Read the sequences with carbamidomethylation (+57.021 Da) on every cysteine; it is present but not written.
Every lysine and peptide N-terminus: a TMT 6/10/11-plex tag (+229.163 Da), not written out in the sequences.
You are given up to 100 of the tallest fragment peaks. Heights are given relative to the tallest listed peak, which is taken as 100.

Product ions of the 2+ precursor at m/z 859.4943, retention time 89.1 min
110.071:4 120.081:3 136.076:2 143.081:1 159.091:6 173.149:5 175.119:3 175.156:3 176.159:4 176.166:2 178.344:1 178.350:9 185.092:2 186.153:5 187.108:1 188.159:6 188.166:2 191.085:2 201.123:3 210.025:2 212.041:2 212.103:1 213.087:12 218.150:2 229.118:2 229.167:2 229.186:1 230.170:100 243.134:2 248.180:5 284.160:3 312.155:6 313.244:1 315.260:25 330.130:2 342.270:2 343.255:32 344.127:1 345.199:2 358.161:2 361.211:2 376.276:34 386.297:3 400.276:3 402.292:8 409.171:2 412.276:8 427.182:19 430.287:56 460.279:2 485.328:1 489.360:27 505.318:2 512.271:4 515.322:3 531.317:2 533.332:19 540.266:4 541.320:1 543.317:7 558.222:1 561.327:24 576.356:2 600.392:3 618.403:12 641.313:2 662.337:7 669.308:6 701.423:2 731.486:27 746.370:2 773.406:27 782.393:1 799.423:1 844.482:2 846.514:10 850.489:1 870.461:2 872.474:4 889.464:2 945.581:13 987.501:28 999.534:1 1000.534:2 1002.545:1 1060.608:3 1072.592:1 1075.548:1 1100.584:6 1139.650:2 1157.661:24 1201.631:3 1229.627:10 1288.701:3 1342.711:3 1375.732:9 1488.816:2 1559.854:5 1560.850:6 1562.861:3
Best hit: ISMPDVDLELK
ID confidence: 0.99
Share of listed intensity explained: 80% | Bonds covered: 10 of 10 | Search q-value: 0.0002 | Taxon: Mus musculus
Fragment matches: 376.276 is y1+ | 489.360 is y2+ | 618.403 is y3+ | 731.486 is y4+ | 846.514 is y5+ | 945.581 is y6+ | 1060.608 is y7+ | 1157.661 is y8+ | 1288.701 is y9+ | 1375.732 is y10+ | 343.255 is b1+ | 430.287 is b2+ | 561.327 is b3+ | 773.406 is b5+ | 872.474 is b6+ | 987.501 is b7+ | 1100.584 is b8+ | 1229.627 is b9+ | 1342.711 is b10+ | 600.392 is y3-H2O+ | 1139.650 is y8-H2O+ | 412.276 is b2-H2O+ | 543.317 is b3-H2O+ | 315.260 is a1+ | 402.292 is a2+ | 533.332 is a3+ | 844.482 is a6+ | 1072.592 is a8+ | 1201.631 is a9+ | 850.489 is precursor-H2O++ | 185.092 is int(PD-CO) | 201.123 is int(DL-CO) | 213.087 is int(PD) | 229.118 is int(DL) | 243.134 is int(LE) | 312.155 is int(PDV) | 330.130 is int(DVD) | 344.127 is int(MPD) | 358.161 is int(DLE) | 427.182 is int(PDVD) | 540.266 is int(PDVDL) | 669.308 is int(PDVDLE) | 230.170 is intact tag

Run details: Species in the dataset: Homo sapiens and Mus musculus. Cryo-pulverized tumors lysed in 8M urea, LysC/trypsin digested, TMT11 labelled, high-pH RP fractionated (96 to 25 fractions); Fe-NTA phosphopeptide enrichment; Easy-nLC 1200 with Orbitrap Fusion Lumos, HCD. Conditions of this sample: material: patient-derived xenograft tumor; clinical group: ER-positive breast cancer; fraction: 04. For digestion, trypsin was used. Fragmentation = HCD.